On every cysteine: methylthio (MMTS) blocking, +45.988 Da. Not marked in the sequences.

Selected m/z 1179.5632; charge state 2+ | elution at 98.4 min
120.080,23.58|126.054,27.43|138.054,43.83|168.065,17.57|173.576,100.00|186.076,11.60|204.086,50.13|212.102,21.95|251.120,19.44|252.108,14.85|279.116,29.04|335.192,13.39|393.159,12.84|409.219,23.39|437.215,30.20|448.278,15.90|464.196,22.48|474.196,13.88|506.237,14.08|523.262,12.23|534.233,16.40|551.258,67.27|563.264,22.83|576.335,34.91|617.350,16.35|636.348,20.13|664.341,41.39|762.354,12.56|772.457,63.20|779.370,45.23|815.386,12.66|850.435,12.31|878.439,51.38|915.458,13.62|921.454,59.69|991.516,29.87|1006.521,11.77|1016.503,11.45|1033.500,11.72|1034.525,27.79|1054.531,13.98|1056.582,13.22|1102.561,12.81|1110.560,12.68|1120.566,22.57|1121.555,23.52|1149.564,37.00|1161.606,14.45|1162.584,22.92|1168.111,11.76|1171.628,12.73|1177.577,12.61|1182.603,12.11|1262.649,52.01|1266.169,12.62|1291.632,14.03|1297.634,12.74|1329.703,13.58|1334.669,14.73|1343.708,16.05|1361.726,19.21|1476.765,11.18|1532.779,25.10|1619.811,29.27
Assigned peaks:
y3 +TSK 335.192
y4 +L 448.278
y6 +GA 576.335
y8 +PV 772.457
y9 +C 921.454
y11 +DI 1149.564
y12 +I 1262.649
y13 +V 1361.726
y15 +GN 1532.779
y16 +S 1619.811
b2 +MF 279.116
y13-H2O 1343.708
a2 251.120
imm. F 120.080
Top candidate: MFMSELSGNVIDICPVGALTSK
Est. probability: 0.99
Theoretical neutral mass: 2357.1139 Da | Error: -0.9 ppm | Matched intensity: 28% | From protein: NADH-ubiquinone oxidoreductase 75 kDa subunit, mitochondrial (Ndufs1, Q91VD9) | Residues: 213-234 | Protein's organism: Mus musculus

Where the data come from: The sample was taken from Mus musculus. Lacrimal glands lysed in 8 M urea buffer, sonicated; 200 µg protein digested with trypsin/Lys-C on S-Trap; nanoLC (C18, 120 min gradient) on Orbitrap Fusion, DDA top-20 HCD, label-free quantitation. The sample: material: lacrimal gland; strain: NOR/LtJ (NOD-derived); health: Sjögren's disease model (dry eye); time: 38 weeks of age; extract: urea lysate, S-Trap tryptic digest. The protease used was trypsin. Which instrument and fragmentation? Orbitrap Fusion ETD and HCD.